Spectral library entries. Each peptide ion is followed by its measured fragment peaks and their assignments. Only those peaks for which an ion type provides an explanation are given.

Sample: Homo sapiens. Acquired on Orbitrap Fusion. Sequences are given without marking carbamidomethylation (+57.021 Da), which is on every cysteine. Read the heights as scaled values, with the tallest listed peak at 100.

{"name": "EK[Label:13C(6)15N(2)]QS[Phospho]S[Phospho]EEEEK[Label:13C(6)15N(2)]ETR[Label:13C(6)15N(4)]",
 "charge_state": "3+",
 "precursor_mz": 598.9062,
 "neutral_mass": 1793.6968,
 "Mz": [185.125, 248.145, 276.164, 286.171, 331.678, 376.201, 394.211, 396.197, 405.203, 415.211, 460.720, 469.724, 496.240, 534.245, 551.318, 566.243, 568.755, 592.895, 652.255, 680.355, 809.394],
 "intensity": [20, 100, 19, 76, 44, 25, 16, 30, 22, 55, 13, 25, 11, 26, 37, 16, 42, 46, 11, 32, 18],
 "annotation": ["y_1", "b_2-H2O", "y_4++", "y_2", "y_5-H2O++", "b_3-H2O", "b_3", "y_6-H2O++", "y_6++", "y_3", "y_7-H2O++", "y_7++", "int EK[Label:13C(6)15N(2)]ET", "y_8++", "y_4", "precursor-H3PO4+++", "y_9-H3PO4++", "precursor-H2O+++", "y_10-H3PO4++", "y_5", "y_6"]}
Probability correct: 99%